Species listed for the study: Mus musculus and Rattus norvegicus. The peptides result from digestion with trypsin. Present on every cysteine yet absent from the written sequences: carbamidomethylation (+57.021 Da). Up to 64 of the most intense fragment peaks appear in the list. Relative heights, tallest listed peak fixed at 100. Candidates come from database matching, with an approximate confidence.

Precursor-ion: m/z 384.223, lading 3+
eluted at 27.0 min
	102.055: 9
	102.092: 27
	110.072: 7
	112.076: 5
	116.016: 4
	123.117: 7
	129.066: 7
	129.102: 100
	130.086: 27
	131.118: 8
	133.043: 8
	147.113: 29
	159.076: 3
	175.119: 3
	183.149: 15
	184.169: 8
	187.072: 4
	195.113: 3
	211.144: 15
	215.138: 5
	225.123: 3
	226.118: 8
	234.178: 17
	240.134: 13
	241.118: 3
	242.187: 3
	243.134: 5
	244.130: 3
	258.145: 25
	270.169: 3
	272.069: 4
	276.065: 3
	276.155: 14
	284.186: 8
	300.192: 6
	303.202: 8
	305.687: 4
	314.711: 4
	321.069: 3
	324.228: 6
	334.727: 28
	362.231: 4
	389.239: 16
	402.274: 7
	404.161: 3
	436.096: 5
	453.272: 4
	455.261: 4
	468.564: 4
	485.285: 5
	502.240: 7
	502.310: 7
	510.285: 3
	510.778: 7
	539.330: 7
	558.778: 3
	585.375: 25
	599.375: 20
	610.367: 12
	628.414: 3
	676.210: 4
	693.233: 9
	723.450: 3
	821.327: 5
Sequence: LQGEIAHVK[+27.9949]K [0.90]
Modified residues: formylation on K9
Chemical formula: C51H87N15O15
Calculated mass: 1149.6506 Da
Matched intensity: 38%
Bond coverage: 7 of 9
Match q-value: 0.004
Observed mass: 1149.647 Da
Fragment assignments:
102.06	E immonium
110.07	H immonium
129.10	y(1)-H2O
130.09	y(1)-NH3
147.11	y(1)
225.12	b(2)-NH3
270.17	y(4)++
303.20	y(2)
305.69	y(5)++
362.23	y(6)++
402.27	y(3)
455.26	y(8)++
510.29	y(9)-H2O++
510.78	y(9)-NH3++
539.33	y(4)
610.37	y(5)
723.45	y(6)